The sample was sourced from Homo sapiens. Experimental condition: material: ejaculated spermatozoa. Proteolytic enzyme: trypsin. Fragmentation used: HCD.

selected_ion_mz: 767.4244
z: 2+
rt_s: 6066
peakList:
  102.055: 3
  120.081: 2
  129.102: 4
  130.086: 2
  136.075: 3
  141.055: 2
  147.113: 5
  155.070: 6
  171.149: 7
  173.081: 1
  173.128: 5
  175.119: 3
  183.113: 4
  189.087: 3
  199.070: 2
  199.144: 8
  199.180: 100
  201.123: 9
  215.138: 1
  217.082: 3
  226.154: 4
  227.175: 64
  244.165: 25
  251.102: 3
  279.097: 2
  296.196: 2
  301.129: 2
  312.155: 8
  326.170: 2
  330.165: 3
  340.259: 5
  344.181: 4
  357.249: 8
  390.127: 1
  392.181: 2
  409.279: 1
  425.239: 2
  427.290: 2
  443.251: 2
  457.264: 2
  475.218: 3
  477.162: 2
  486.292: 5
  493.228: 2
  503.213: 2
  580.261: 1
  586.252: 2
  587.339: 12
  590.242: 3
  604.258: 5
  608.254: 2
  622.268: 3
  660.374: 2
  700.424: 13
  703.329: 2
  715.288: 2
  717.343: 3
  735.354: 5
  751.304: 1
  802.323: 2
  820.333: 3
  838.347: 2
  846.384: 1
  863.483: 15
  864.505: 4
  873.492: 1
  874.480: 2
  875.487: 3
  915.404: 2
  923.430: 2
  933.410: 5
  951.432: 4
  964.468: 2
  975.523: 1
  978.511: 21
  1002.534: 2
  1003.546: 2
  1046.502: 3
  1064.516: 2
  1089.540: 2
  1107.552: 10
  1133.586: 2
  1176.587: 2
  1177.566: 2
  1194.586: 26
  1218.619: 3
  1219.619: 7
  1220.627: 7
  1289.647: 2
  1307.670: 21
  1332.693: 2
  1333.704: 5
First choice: LILSEN[Deamidated]YLTELPK (almost certain)
Modified residues: deamidation on N6
Molecular formula: C71H116N14O23
Theoretical neutral mass: 1532.8338 Da
Mass error: +0.3 ppm
Explained intensity: 74%
Protein match: Leucine-rich repeat-containing protein 37B (LRRC37B, Q96QE4)
Location: 584-596
Organism: Homo sapiens
Measured neutral mass: 1532.834 Da
Residues whose order the peaks leave open: none
Explained peaks:
E immonium	102.055
y1-H2O	129.102
y1-NH3	130.086
Y immonium	136.075
y1	147.113
internal LS-CO	173.128
internal LS-H2O	183.113
internal SE-CO	189.087
internal SE-H2O	199.070
a2	199.180
internal LS	201.123
internal LT	215.138
internal SE	217.082
y2-H2O	226.154
b2	227.175
y2	244.165
internal N[Deamidated]Y-CO	251.102
internal N[Deamidated]Y	279.097
internal LSE-H2O	312.155
internal LTE-H2O	326.170
internal LSE	330.165
b3	340.259
internal LTE	344.181
y3	357.249
internal N[Deamidated]YL	392.181
b4-H2O	409.279
b4	427.290
internal ILSE	443.251
internal LTEL	457.264
y4	486.292
internal N[Deamidated]YLT	493.228
y5	587.339
y6	700.424
y7	863.483
y8	978.511
y9-H2O	1089.540
y9	1107.552
y10-NH3	1177.566
y10	1194.586
y11	1307.670